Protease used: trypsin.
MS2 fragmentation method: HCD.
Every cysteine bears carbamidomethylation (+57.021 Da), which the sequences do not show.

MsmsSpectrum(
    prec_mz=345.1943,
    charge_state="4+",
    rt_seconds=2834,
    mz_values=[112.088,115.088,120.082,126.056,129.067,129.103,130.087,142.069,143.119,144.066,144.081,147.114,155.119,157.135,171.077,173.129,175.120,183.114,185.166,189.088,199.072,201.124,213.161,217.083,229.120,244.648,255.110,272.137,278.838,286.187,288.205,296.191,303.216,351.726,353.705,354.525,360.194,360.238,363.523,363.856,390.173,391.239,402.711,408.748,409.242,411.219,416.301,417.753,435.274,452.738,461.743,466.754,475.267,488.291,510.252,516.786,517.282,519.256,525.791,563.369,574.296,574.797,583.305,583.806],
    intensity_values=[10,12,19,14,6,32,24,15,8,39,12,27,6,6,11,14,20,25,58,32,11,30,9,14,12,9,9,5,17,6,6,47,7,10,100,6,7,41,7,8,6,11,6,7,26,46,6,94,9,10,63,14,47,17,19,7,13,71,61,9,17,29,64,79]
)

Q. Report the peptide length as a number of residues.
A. Peptide length = 11 residues.

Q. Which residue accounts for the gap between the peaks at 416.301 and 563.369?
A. Peak-to-peak difference 147.068; matches phenylalanine (F), residue mass 147.068.

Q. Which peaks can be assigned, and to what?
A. 147.114 (y1 +K) | 303.216 (y2 +R) | 416.301 (y3 +L) | 563.369 (y4 +F) | 360.238 (y5^2 +R) | 417.753 (y6^2 +D) | 278.838 (y6^3) | 475.267 (y7^2 +N[+0.9840]) | 525.791 (y8^2 +T) | 583.305 (y9^2 +D) | 213.161 (b2 +VL) | 411.219 (b10^3) | 129.103 (y1-H2O) | 130.087 (y1-NH3) | 286.187 (y2-NH3) | 351.726 (y5-NH3^2) | 408.748 (y6-H2O^2) | 409.242 (y6-NH3^2) | 466.754 (y7-NH3^2) | 516.786 (y8-H2O^2) | 517.282 (y8-NH3^2) | 574.296 (y9-H2O^2) | 574.797 (y9-NH3^2) | 185.166 (a2) | 189.088 (internal DT-CO) | 199.072 (internal DT-H2O) | 201.124 (internal LD-CO) | 217.083 (internal DT) | 229.120 (internal LD) | 272.137 (internal DR) | 112.088 (Imm-R-NH3) | 120.082 (Imm-F) | 583.806 (y9^2 iso1)

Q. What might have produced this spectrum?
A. VLDTN[+0.9840]DRFLRK (99%)

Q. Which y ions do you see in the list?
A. y1, y2, y3, y4, y5, y6, y7, y8 and y9.